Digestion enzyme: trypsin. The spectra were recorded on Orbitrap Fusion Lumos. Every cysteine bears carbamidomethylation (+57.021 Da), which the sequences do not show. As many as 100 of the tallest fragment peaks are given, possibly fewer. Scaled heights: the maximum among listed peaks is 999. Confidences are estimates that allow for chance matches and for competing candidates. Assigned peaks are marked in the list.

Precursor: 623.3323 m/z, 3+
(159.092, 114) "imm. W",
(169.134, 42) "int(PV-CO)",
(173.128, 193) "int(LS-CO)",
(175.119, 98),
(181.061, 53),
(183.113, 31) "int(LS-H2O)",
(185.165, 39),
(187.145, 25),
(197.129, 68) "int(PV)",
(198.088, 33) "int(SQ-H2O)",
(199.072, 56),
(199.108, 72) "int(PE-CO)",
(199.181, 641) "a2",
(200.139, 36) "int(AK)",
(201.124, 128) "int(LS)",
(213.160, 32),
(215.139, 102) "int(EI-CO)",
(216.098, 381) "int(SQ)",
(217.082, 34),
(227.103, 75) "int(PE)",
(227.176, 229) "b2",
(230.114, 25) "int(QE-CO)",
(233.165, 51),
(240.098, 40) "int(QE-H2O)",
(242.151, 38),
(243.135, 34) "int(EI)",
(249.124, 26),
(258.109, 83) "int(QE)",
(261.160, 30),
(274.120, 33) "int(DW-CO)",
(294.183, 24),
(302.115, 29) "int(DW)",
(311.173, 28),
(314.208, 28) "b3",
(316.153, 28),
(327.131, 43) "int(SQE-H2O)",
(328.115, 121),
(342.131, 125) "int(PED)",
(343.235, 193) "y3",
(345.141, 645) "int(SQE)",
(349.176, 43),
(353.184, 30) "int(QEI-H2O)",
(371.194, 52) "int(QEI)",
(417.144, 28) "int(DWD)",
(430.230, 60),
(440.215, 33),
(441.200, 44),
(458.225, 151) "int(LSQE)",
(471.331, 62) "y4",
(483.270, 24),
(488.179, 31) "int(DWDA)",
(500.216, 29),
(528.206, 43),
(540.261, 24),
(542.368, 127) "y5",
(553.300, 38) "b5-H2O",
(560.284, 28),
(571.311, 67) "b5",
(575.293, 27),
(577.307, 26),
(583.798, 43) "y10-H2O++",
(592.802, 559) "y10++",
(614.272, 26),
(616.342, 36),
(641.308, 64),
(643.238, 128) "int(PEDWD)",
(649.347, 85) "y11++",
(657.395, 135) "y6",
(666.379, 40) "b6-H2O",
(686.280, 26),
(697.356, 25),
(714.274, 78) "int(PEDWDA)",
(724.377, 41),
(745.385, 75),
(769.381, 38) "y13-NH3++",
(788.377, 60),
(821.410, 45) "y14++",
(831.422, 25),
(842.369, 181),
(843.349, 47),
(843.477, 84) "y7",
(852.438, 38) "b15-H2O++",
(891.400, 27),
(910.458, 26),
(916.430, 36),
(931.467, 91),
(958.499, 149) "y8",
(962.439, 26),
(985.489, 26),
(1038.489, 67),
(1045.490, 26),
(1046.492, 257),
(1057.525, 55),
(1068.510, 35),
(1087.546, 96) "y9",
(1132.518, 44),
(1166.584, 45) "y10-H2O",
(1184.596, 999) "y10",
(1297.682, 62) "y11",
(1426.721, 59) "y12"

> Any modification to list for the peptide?
No modifications to list.

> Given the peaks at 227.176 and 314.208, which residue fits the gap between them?
Measured gap 87.032 versus residue mass 87.032: a match to serine (S).

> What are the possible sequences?
#1 LLSQEIPEDWDAKPVK (0.99)

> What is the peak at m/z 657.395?
m/z 657.395 is assigned as y6, that is, the last 6 residues (DAKPVK), charge 1+.

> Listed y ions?
y3, y4, y5, y6, y7, y8, y9, y10, y11, y12 and y14.

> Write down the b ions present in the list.
b2, b3 and b5.